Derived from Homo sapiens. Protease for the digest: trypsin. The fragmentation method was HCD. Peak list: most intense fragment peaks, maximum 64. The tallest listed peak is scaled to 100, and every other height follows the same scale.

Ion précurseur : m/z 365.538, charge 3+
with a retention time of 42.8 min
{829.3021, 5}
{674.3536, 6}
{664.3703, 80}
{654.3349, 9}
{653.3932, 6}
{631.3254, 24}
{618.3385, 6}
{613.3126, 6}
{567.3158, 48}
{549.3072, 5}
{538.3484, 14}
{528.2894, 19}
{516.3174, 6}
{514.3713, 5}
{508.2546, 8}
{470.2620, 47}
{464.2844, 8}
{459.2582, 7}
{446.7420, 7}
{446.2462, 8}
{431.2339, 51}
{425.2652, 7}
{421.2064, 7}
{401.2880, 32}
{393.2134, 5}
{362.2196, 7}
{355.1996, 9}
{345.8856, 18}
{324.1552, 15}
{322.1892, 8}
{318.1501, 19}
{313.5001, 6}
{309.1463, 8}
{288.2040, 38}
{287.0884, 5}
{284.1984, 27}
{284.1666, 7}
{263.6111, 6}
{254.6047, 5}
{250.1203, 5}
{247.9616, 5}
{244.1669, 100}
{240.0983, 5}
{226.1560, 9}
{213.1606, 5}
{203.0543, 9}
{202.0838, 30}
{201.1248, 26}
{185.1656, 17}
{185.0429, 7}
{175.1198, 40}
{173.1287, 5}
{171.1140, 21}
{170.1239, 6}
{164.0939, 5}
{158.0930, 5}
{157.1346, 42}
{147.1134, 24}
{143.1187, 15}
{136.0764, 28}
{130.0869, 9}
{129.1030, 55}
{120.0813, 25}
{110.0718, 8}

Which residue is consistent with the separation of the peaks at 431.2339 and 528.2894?
The gap comes to 97.0555. The residue that fits is proline (P), residue mass 97.0528.

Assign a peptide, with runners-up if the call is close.
LGLM(+15.99)PPPEPK (high, 99%)

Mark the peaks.
* 244.1669 = y2
* 664.3703 = y6
* 129.1030 = y1-H2O
* 431.2339 = b4
* 567.3158 = y5
* 470.2620 = y4
* 284.1984 = b3
* 147.1134 = y1
* 171.1140 = b2
* 318.1501 = int GLM(+15.99)
* 528.2894 = b5
* 324.1552 = int PPE
* 143.1187 = a2
* 226.1560 = y2-H2O
* 355.1996 = y3-H2O
* 130.0869 = y1-NH3
* 549.3072 = y5-H2O